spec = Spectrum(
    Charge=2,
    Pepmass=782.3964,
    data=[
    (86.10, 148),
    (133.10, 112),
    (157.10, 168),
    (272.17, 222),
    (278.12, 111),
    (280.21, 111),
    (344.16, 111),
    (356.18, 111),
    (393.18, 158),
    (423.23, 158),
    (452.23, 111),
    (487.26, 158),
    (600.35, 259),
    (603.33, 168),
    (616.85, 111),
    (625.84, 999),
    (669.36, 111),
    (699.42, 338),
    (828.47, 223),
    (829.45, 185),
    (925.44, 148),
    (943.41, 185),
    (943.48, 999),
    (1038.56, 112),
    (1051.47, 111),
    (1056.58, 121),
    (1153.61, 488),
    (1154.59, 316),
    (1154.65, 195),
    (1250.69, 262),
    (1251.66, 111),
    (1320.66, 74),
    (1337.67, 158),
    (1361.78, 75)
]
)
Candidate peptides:
  EPSPPIDEVINTPR, 99%
Mods: none | Elemental formula: C68H110N18O24 | Precursor error: -10.1 ppm | Explained intensity: 65% | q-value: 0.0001 | Protein match: Importin subunit alpha-7 (KPNA6, O60684) | Position in protein: 111-124
Annotated peaks:
mz,ion
272.17,y2
393.18,b4-H2O
423.23,internal-PPID
487.26,y4
600.35,y5
616.85,y11-H2O 2+
625.84,y11 2+
669.36,y12 2+
699.42,y6
828.47,y7
943.48,y8
1038.56,y9-H2O
1056.58,y9
1153.61,y10
1250.69,y11
1320.66,y12-NH3

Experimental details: The specimen is from Homo sapiens. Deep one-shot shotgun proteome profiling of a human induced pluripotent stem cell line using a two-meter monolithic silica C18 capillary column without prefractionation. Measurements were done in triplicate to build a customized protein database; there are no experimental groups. Sample details: strain: induced pluripotent stem cell line 606A1, passage 46; material: cell lysate. Proteolysis was carried out with trypsin. The instrument used was TripleTOF 5600.